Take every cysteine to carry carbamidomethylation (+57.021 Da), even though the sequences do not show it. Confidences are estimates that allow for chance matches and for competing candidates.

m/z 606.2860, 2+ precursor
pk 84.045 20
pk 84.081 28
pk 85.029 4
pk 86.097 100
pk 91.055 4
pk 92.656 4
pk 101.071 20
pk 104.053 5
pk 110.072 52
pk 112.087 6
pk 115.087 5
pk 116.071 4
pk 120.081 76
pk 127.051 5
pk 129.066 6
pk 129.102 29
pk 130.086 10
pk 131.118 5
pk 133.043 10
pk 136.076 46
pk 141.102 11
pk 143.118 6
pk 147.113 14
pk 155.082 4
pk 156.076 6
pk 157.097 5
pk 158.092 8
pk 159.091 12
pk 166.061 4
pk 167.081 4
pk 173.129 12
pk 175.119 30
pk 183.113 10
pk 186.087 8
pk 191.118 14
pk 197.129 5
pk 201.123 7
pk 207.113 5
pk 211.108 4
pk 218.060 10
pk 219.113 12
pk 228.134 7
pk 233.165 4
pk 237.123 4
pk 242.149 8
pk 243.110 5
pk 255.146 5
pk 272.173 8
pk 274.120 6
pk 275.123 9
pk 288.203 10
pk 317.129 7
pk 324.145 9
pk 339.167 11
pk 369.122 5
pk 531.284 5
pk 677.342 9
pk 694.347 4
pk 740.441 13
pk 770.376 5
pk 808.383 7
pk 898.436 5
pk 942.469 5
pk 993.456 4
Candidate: FAGQMAALCSR (0.90)
Mods: only the fixed ones
Explained intensity: 43%
Bond coverage: 4 of 10
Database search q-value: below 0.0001
Source protein: Sphingomyelin phosphodiesterase 4 (SMPD4, Q9NXE4)
Location: 758-768
Protein's organism: Homo sapiens
Residues the ladder does not order: F1-A2, G3-Q4, A6-S10
Fragment annotation:
  84.045 imm Q-17
  86.097 imm L/I
  101.071 imm Q
  104.053 imm M
  112.087 imm R-17
  120.081 imm F
  133.043 imm C(cam)
  158.092 y1-17
  175.119 y1
  191.118 a2
  219.113 b2
  274.120 MAA internal
  317.129 GQM internal
  677.342 y6
  808.383 y7
  993.456 y9

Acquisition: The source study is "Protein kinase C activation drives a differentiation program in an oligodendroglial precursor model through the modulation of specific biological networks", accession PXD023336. Sample origin: Homo sapiens. Conditions of this sample: strain: MO3.13 oligodendroglial cell line; material: cells; treatment: untreated control; medium: DMEM high glucose with 10% FBS. The digestion used trypsin. MS instrument: Q Exactive | fragmentation: HCD.